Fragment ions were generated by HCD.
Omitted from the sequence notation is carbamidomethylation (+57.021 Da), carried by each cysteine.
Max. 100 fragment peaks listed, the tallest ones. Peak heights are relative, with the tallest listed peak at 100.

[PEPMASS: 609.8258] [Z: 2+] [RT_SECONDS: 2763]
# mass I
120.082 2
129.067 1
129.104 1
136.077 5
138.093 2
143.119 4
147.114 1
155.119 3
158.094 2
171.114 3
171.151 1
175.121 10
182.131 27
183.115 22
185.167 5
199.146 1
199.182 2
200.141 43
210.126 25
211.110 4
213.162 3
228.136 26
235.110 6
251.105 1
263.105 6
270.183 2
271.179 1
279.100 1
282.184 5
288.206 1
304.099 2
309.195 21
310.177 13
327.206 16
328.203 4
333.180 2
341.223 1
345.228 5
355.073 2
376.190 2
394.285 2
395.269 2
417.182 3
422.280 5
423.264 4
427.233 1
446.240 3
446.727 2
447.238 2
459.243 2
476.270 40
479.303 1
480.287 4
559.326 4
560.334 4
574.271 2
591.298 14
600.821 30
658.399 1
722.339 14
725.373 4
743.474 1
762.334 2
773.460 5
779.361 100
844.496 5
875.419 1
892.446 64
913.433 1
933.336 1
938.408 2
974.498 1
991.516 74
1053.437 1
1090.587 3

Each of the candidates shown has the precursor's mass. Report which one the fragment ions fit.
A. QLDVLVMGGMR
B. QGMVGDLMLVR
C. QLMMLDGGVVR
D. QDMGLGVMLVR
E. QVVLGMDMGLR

Choice E (QVVLGMDMGLR).

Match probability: 99%
Interpreted peaks: 143.12: int LG-CO, 158.09: y1-NH3, 171.11: int LG, 171.15: int VV-CO, 175.12: y1, 185.17: int VL-CO, 199.15: int VV, 200.14: a2, 210.13: b2-H2O, 211.11: b2-NH3, 213.16: int VL, 228.14: b2, 270.18: int VLG, 271.18: y2-NH3, 288.21: y2, 304.10: int GMD, 309.20: b3-H2O, 310.18: b3-NH3, 327.21: b3, 328.20: y3-NH3, 345.23: y3, 417.18: int LGMD, 422.28: b4-H2O, 423.26: b4-NH3, 446.73: y8++, 459.24: y4-NH3, 476.27: y4, 479.30: b5-H2O, 480.29: b5-NH3, 574.27: y5-NH3, 591.30: y5, 600.82: parent-H2O++, 722.34: y6, 725.37: b7-H2O, 762.33: y7-NH3, 779.36: y7, 875.42: y8-NH3, 892.45: y8, 913.43: b9-H2O, 974.50: y9-NH3, 991.52: y9, 1090.59: y10